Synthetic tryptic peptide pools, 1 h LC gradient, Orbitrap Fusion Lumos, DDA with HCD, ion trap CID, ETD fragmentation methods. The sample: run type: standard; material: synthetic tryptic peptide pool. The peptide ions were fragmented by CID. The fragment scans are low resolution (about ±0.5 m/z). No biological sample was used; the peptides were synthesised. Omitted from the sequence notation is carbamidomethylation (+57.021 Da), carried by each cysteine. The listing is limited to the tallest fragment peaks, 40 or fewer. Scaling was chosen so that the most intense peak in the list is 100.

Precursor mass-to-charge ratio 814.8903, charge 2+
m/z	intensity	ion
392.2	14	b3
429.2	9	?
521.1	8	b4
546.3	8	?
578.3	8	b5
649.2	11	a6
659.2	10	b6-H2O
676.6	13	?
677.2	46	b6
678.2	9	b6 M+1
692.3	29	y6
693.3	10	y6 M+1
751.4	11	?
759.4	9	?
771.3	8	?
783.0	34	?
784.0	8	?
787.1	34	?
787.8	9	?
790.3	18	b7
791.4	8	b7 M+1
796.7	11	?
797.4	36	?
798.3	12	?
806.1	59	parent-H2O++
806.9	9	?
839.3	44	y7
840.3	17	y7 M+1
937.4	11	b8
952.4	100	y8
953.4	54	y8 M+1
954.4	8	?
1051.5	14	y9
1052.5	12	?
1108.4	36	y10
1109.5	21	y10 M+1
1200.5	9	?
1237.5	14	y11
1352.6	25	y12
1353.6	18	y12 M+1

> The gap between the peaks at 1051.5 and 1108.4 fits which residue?
The spacing of 56.9 matches glycine (G), whose residue mass is 57.0.

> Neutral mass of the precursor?
The m/z less the proton mass (1.00728), all multiplied by 2, is 1627.766 Da.

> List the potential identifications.
YLDEGVLM[Oxidation]DDTTLK
Conf.: 99%

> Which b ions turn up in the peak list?
b3, b4, b5, b6, b7 and b8.

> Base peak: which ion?
m/z 952.4 = y8; the last 8 residues (LMDDTTLK), charge 1+.

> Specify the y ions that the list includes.
y6, y7, y8, y9, y10, y11 and y12.